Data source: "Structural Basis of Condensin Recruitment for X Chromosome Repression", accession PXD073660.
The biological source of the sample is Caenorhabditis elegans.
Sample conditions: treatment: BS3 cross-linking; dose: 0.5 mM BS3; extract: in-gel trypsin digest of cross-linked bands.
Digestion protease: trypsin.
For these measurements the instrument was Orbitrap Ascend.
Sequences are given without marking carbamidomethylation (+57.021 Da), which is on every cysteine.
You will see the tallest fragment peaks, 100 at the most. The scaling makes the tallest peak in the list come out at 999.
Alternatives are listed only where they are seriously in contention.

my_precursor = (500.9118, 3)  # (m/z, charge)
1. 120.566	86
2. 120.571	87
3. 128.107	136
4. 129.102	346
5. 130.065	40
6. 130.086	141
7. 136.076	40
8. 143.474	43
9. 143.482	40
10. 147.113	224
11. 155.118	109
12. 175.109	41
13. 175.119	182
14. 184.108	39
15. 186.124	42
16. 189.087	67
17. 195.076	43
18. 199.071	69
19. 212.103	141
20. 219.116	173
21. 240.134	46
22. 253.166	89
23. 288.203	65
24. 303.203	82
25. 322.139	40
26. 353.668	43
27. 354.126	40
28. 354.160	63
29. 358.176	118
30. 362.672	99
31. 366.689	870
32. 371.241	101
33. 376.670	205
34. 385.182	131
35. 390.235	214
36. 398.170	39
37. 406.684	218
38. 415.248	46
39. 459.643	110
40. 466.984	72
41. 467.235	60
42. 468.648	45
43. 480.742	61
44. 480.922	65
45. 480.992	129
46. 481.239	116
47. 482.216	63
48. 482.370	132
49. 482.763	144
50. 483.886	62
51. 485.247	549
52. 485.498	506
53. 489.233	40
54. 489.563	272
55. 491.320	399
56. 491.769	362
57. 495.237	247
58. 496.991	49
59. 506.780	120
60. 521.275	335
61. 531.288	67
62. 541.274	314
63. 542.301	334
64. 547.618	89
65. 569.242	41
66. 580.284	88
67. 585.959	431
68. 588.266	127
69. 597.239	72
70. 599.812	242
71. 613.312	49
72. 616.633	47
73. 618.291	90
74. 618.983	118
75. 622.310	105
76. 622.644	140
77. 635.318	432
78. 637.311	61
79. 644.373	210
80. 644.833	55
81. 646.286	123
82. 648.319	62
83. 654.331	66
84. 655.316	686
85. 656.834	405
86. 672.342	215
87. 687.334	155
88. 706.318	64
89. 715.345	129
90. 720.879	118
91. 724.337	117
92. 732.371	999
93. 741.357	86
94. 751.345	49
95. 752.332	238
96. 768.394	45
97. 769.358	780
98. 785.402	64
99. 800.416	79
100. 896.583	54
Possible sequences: {"[Acetyl]-IRNDNNPNMSGVK": "30%"}
Annotation: 128.11: a(1), 129.10: y(1)-H2O, 130.09: y(1)-NH3, 147.11: y(1), 184.11: internal-NP-CO, 212.10: internal-NP, 303.20: y(3), 358.18: y(7)-NH3^2, 366.69: y(7)^2, 376.67: b(6)-NH3^2, 385.18: b(6)^2, 390.24: y(4), 482.22: b(8)-NH3^2, 495.24: precursor-NH3^3, 521.28: y(5), 541.27: b(4), 618.29: y(6)-NH3, 635.32: y(6), 637.31: b(5)-H2O, 655.32: b(5), 715.35: y(7)-NH3, 732.37: y(7), 751.35: b(6)-H2O, 752.33: b(6)-NH3, 769.36: b(6)